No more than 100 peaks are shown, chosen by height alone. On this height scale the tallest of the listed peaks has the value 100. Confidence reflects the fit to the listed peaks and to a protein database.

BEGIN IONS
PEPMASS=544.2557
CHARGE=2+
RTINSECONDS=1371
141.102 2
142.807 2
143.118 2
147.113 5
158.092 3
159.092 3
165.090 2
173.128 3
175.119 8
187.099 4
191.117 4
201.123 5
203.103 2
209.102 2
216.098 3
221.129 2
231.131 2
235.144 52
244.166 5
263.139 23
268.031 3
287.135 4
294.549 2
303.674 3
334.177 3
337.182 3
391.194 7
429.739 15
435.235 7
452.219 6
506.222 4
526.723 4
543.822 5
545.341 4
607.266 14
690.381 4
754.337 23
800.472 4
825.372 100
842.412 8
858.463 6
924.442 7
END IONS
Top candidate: YVAFTDSER [confident, 99%]
Modified residues: none | Chemical formula: C48H70N12O17 | Error: -1.2 ppm | Backbone bonds with an ion: 7 of 8 | Measured neutral mass: 1086.497 Da | Cleavage: one end was not made by the enzyme | Residues the ladder does not order: S7-E8
Peak labels: 175.12 -> y1+, 391.19 -> y3+, 506.22 -> y4+, 607.27 -> y5+, 754.34 -> y6+, 825.37 -> y7+, 924.44 -> y8+, 263.14 -> b2+, 334.18 -> b3+, 158.09 -> y1-NH3+, 287.14 -> y2-NH3+, 235.14 -> a2+

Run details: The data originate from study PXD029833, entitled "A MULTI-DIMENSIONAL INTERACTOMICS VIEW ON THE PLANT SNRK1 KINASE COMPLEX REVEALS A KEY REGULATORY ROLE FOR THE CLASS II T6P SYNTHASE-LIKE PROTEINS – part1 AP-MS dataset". The sample was taken from Arabidopsis thaliana. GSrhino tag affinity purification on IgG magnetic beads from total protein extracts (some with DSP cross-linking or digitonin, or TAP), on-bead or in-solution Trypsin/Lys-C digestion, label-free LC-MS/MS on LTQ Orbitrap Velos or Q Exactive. For digestion, trypsin was used.